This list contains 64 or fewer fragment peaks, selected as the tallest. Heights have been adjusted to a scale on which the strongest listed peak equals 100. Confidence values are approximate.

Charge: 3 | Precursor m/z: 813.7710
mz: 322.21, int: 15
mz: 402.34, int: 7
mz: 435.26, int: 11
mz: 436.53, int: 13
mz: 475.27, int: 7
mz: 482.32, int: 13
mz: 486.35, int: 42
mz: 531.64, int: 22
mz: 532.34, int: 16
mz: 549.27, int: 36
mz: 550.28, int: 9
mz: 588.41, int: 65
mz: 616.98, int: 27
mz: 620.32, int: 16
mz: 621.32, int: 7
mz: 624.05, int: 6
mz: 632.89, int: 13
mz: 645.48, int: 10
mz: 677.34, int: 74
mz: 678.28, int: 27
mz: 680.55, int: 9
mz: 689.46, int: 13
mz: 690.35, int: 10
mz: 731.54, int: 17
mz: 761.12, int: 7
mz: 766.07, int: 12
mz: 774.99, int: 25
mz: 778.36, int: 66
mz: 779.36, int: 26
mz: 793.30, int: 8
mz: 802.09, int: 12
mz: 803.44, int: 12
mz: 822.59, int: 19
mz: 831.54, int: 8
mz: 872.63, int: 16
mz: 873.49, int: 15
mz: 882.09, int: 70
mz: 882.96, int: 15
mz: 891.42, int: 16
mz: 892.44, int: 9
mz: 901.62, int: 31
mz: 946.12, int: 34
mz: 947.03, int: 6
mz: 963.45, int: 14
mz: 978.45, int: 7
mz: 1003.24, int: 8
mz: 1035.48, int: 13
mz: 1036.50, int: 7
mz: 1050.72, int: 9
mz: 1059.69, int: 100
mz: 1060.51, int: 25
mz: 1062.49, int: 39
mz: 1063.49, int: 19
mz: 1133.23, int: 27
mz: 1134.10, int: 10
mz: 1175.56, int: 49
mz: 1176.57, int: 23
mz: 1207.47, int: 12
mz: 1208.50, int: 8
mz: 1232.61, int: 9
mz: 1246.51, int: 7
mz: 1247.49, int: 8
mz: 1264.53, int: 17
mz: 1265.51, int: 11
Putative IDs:
- (tmtpro)-GITNLC(cam)VIGGDGSLTGANLFR (confidence 50%)
- (tmtpro)-GITNLC(cam)VIGGDGSLTGANIFR (confidence 50%)
Leucine and isoleucine cannot be told apart here.
Precursor neutral mass: 2438.291 Da
Marked peaks (first sequence): 322.21 [y2]; 402.34 [b5^2+]; 435.26 [y3]; 475.27 [b2]; 549.27 [y4]; 550.28 [y4 isotope]; 588.41 [b8^2+]; 620.32 [y5]; 621.32 [y5 isotope]; 632.89 [y13^2+]; 645.48 [b10^2+]; 677.34 [y6]; 678.28 [y6 isotope]; 689.46 [y14^2+]; 731.54 [b12^2+]; 766.07 [b13-18^2+]; 774.99 [b13^2+]; 778.36 [y7]; 779.36 [y7 isotope]; 803.44 [b5]; 822.59 [b14-18^2+]; 831.54 [b14^2+]; 882.09 [b15^2+]; 891.42 [y8]; 892.44 [y8 isotope]; 901.62 [b16-18^2+]; 946.12 [b17^2+]; 963.45 [b6]; 978.45 [y9]; 1003.24 [b18^2+]; 1035.48 [y10]; 1036.50 [y10 isotope]; 1050.72 [b19-18^2+]; 1059.69 [b19^2+]; 1062.49 [b7]; 1063.49 [b7 isotope]; 1133.23 [b20^2+]; 1175.56 [b8]; 1176.57 [b8 isotope]; 1207.47 [y12]; 1208.50 [y12 isotope]; 1232.61 [b9]; 1246.51 [y13-18]; 1247.49 [y13-17]; 1264.53 [y13]; 1265.51 [y13 isotope]

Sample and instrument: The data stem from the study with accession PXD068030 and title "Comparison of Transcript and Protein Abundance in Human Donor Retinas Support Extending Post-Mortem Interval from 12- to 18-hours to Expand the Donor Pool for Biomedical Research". Organism of origin: Homo sapiens. Sample conditions: material: retina (macular punch inferior to fovea); mixed in multiplex: post-mortem interval 12 h and 18 h, 7 donors; fraction: high pH fraction 31% acetonitrile. Digest: trypsin. Acquired on Orbitrap Eclipse with CID. MS2 resolution: low (0.5 m/z tolerance).